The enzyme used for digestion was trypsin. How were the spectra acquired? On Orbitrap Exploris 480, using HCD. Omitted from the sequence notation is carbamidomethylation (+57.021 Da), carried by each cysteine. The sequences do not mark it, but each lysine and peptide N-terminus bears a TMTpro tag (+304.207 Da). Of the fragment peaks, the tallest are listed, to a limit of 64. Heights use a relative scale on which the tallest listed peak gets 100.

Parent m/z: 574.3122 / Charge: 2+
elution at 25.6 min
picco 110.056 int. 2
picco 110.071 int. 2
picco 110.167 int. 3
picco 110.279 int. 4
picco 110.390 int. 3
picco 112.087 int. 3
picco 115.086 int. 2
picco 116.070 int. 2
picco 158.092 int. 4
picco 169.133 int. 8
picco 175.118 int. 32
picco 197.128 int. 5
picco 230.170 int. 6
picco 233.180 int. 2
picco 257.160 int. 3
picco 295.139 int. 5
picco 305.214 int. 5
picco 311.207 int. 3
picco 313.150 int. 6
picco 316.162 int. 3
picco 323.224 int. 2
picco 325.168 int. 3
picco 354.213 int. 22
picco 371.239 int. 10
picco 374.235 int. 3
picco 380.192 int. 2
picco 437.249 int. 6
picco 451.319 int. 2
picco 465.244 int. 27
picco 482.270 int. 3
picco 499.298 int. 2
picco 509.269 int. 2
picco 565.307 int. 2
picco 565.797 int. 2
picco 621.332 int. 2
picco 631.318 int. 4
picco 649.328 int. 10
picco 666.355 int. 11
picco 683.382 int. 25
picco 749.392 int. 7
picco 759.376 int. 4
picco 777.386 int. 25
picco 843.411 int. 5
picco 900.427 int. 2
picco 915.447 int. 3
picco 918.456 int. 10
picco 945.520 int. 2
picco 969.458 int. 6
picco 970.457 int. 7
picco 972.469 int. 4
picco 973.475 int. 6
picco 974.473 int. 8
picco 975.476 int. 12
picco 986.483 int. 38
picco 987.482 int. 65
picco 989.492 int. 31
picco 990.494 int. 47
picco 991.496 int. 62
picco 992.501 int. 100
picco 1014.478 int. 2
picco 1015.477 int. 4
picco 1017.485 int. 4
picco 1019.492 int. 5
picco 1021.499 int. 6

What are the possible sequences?
CPSQPVR
ID confidence: confident

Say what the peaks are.
175.118  y1
465.244  b1
777.386  b4
683.382  y6
354.213  y3-NH3
666.355  y6-NH3
649.328  b3
371.239  y3
749.392  a4
313.150  internal PSQ
437.249  a1
305.214  cleaved tag
295.139  internal PSQ-H2O
158.092  y1-NH3
759.376  b4-H2O
631.318  b3-H2O
257.160  y2-NH3
482.270  y4-NH3
112.087  imm R-NH3
509.269  internal PSQPV
565.307  precursor-H2O++
565.797  precursor-NH3++
499.298  y4
621.332  a3